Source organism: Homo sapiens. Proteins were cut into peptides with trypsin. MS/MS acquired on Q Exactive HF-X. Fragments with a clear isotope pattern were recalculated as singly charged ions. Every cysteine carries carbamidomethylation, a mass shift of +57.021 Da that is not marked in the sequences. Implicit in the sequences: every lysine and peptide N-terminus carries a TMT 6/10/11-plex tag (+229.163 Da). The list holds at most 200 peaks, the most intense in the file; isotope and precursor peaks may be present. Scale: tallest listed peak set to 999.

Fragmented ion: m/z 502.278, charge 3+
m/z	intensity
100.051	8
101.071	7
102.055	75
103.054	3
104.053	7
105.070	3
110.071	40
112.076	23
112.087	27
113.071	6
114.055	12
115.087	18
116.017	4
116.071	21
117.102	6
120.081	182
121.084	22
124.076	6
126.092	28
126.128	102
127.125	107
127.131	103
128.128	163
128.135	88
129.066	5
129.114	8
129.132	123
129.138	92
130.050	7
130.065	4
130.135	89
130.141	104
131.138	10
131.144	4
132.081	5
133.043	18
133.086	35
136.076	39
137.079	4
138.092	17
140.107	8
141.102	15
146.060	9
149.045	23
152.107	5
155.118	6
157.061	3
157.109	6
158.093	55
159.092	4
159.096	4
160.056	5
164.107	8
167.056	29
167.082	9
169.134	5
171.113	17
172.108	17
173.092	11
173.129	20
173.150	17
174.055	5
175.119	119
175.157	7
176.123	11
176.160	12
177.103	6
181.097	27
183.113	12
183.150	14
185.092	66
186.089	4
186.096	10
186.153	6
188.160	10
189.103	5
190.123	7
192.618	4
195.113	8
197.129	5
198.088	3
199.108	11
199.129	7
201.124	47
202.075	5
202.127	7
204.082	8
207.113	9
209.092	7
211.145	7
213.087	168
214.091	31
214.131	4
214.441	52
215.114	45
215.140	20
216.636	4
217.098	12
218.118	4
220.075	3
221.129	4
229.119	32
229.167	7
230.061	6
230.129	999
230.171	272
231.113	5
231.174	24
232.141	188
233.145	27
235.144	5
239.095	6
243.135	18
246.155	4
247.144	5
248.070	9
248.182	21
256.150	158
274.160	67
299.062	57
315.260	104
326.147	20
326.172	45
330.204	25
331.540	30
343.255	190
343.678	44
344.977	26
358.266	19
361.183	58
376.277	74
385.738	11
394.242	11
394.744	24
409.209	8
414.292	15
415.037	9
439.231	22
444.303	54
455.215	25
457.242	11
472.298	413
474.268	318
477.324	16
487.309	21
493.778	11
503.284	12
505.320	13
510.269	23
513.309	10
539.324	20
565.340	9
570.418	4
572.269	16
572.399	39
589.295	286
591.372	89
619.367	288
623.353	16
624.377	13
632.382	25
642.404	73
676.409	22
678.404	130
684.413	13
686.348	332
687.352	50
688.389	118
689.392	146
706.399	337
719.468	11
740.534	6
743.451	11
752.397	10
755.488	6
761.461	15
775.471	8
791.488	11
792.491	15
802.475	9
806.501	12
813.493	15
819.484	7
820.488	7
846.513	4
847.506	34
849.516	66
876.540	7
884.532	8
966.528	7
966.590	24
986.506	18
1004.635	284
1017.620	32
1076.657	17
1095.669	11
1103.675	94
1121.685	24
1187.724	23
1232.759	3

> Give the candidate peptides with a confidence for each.
IEFSLPDLEGR
Est. probability: 99%

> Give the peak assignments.
* 102.055 = immonium E
* 112.087 = immonium R-NH3
* 120.081 = immonium F
* 121.084 = immonium F isotope
* 126.128 = reporter ion
* 127.125 = reporter ion
* 127.131 = reporter ion
* 128.128 = reporter ion
* 128.135 = reporter ion
* 129.114 = immonium R
* 129.132 = reporter ion
* 129.138 = reporter ion
* 130.135 = reporter ion
* 130.141 = reporter ion
* 131.138 = reporter ion
* 131.144 = reporter ion
* 157.109 = y1-H2O+
* 158.093 = y1-NH3+
* 159.096 = y1-NH3+ isotope
* 173.129 = int. SL-CO
* 175.119 = y1+
* 176.123 = y1+ isotope
* 181.097 = y3++
* 183.113 = int. SL-H2O
* 183.150 = int. LP-CO
* 185.092 = int. PD-CO
* 186.096 = int. PD-CO isotope
* 201.124 = int. SL
* 202.127 = int. SL isotope
* 211.145 = int. LP
* 213.087 = int. PD
* 214.091 = int. PD isotope
* 214.131 = y2-H2O+
* 215.114 = y2-NH3+
* 215.140 = int. LE-CO
* 229.119 = int. DL
* 230.171 = intact tag
* 231.174 = intact tag isotope
* 232.141 = y2+
* 233.145 = y2+ isotope
* 243.135 = int. LE
* 315.260 = a1+
* 326.172 = int. LPD
* 343.255 = b1+
* 343.678 = y6++
* 361.183 = y3+
* 444.303 = a2+
* 455.215 = int. PDLE
* 457.242 = y4-NH3+
* 472.298 = b2+
* 474.268 = y4+
* 572.269 = y5-NH3+
* 589.295 = y5+
* 591.372 = a3+
* 619.367 = b3+
* 678.404 = a4+
* 686.348 = y6+
* 687.352 = y6+ isotope
* 688.389 = b4-H2O+
* 706.399 = b4+
* 791.488 = a5+
* 819.484 = b5+
* 820.488 = b5+ isotope

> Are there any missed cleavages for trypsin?
None were missed.

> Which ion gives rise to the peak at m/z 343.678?
The peak at m/z 343.678 is assigned to y6++, which represents the last 6 residues (PDLEGR), charge 2+.

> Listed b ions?
b1, b2, b3, b4 and b5.